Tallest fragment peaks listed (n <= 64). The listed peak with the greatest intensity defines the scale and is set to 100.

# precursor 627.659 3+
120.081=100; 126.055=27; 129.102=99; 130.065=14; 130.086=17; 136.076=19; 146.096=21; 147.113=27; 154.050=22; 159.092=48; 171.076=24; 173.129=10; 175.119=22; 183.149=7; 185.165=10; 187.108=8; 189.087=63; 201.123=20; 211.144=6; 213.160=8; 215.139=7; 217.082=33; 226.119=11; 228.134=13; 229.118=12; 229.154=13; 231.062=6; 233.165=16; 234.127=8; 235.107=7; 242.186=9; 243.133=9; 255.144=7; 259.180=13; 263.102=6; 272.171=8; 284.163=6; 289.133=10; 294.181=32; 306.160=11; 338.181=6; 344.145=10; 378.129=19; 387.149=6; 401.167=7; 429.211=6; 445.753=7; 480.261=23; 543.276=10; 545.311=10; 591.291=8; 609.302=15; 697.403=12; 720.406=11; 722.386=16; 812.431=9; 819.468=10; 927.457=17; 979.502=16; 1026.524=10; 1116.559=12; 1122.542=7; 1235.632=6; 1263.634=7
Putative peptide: SETSIKIDADVLEWFK
Certainty: almost certain
Calculated monoisotopic mass: 1879.9567 Da
Explained intensity: 48%
Bonds covered: 8 of 15
Interpreted peaks:
- 147.113: y(1)
- 294.181: y(2)
- 480.261: y(3)
- 609.302: y(4)
- 722.386: y(5)
- 1122.542: y(9)
- 1235.632: y(10)
- 217.082: b(2)
- 129.102: y(1)-H2O
- 130.086: y(1)-NH3
- 591.291: y(4)-H2O
- 387.149: b(4)-H2O
- 429.211: b(8)-NH3++
- 189.087: a(2)
- 401.167: DADV internal
- 120.081: immonium F
- 159.092: immonium W

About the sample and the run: Source organism: Treponema denticola ATCC 35405. Recorded for this sample: strain: ATCC 35405. Digestion was done with trypsin. These spectra were measured on Q Exactive.